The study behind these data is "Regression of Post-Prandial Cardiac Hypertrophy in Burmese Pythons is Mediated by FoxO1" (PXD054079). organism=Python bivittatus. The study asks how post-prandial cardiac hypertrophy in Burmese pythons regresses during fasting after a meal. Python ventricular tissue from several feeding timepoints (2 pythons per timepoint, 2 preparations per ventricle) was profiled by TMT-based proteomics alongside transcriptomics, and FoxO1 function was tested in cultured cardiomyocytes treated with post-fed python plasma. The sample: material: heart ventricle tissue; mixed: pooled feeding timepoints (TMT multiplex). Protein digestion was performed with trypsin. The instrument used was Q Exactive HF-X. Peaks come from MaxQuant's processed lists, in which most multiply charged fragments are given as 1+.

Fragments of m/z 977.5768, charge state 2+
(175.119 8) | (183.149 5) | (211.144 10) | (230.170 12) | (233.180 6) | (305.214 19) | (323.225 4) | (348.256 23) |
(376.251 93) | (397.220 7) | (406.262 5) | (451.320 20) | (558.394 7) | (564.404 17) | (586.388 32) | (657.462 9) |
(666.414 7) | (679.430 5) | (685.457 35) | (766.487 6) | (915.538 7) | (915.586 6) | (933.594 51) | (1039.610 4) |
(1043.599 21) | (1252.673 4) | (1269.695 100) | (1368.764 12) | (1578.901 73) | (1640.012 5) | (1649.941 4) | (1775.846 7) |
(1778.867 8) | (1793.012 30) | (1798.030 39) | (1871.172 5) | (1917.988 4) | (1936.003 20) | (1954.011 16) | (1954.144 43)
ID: (+304.21)-APLVPEGAPVVNALFR (90%)
Modifications: a TMTpro tag on the N-terminus
Molecular formula: C85[13C]7H149N21[15N]2O23
Monoisotopic mass: 1953.1372 Da
Matched intensity: 64%
Backbone bonds with an ion: 6 of 15
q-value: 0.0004
Protein: inositol-3-phosphate synthase (ISYNA1, A0A9F2R6E3)
Residues: 462-477
Organism: Python bivittatus
Precursor neutral mass: 1953.139 Da
Stretches of unproven order: P2-L3, P5-E6, G7-A8, P9-F15
Peak annotations:
175.119,y1
183.149,int(PL-CO)
211.144,int(PL)
305.214,tag ion
348.256,a1
376.251,b1
558.394,a3
586.388,b3
657.462,a4
685.457,b4
915.538,y8
1039.610,b8
1043.599,y10
1252.673,y12-NH3
1269.695,y12
1368.764,y13
1578.901,y15
1954.144,precursor